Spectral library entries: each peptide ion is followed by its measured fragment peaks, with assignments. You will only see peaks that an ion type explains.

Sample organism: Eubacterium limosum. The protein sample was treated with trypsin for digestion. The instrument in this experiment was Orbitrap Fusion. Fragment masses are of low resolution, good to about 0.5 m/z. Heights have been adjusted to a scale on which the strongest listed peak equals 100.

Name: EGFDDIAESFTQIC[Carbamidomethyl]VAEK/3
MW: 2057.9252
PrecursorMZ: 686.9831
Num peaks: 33
276.2 23 y2
347.1 33 y3
446.2 19 y4
474.8 21 y8^2+
546.1 23 b5-H2O
547.2 28 b10-H2O^2+ or b5-NH3
591.8 17 y10^2+
606.3 100 y5
607.3 28 y5 iso1
647.4 12 y11-H2O^2+
656.1 9 y11^2+
659.3 29 b6-H2O
661.9 17 b12-H2O^2+
670.9 12 b12^2+
677.2 21 b6
719.4 42 y6
720.3 19 y6 iso1
727.5 56 b13^2+
730.3 11 b7-H2O
748.5 20 y13^2+
847.5 24 y7
848.4 11 y7 iso1
857.0 37 b15^2+
877.3 32 b8
878.3 11 b8 iso1
892.6 57 b16^2+
946.3 11 b9-H2O
948.4 32 y8
949.5 11 y8 iso1
964.4 9 b9
1111.4 16 b10
1340.5 20 b12
1341.5 12 b12 iso1
ID confidence: very strong, 99%

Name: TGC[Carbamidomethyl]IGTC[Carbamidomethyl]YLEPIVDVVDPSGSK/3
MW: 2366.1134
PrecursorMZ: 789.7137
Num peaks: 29
475.3 30 y5
501.7 5 y10^2+
590.3 70 y6 or b6
607.0 55 y12^2+
671.4 20 y13^2+
683.4 16 b12^2+
689.4 73 y7
690.3 20 y7 iso1
733.0 51 b13^2+
809.5 6 y15^2+
840.0 100 b15^2+
889.6 90 y16^2+ or b16^2+
903.5 34 y9
904.5 12 y9 iso1
946.9 5 b17^2+
1002.4 17 y10
1008.4 5 b9-H2O
1026.2 15 b9
1027.3 7 b9 iso1
1137.4 6 b10-H2O
1138.5 4 b10-H2O iso1
1155.4 43 b10
1156.4 34 b10 iso1
1212.5 12 y12
1213.7 7 y12 iso1
1365.5 5 b12
1464.6 3 b13
1579.6 8 b14
1580.8 6 b14 iso1
ID confidence: very strong, 99%